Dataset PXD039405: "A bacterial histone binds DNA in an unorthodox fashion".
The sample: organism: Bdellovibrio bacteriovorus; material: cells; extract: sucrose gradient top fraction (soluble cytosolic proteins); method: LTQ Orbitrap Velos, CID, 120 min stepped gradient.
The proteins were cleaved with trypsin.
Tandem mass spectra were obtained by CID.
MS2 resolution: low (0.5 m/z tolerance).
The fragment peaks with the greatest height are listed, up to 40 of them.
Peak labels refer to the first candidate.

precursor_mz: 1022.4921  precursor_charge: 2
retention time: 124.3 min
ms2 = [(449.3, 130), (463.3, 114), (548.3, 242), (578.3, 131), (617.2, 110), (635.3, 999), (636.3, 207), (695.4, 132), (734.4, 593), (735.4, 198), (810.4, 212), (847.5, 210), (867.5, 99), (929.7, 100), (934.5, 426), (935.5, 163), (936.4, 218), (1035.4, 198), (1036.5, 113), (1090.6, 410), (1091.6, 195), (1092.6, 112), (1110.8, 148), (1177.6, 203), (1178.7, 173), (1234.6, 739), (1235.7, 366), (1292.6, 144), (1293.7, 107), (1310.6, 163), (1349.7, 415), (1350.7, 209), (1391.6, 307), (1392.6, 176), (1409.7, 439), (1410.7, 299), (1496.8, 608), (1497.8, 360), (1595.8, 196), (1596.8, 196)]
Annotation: y4 at 463.3, y5 at 578.3, y6 at 635.3, y7 at 734.4, y8 at 847.5, y9 at 934.5, y11 at 1090.6, y12 at 1177.6, y13 at 1234.6, y14 at 1349.7, y15 at 1496.8, y16 at 1595.8, y18^2 at 929.7, b4 at 449.3, b5 at 548.3, b6 at 695.4, b7 at 810.4, b8 at 867.5, b13 at 1310.6, b14 at 1409.7, y6-H2O at 617.2, b9-H2O at 936.4, b13-H2O at 1292.6, b14-H2O at 1391.6, y6 isotope at 636.3, y7 isotope at 735.4, y9 isotope at 935.5, y11 isotope at 1091.6, y12 isotope at 1178.7, y13 isotope at 1235.7, b13-H2O isotope at 1293.7, y14 isotope at 1350.7, b14-H2O isotope at 1392.6, b14 isotope at 1410.7, y15 isotope at 1497.8, y16 isotope at 1596.8
Best candidate: ADYVVFN(+0.98)GSVGSLVGDNAMK
Estimated confidence: very high, 98%
Other contenders: n/a
Theoretical neutral mass: 2042.9619 Da | Bond coverage: 13 of 19 | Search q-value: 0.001 | Precursor neutral mass: 2042.970 Da | Residues whose order the peaks leave open: A1-D2, Y3-V4, V10-G11, N17-K20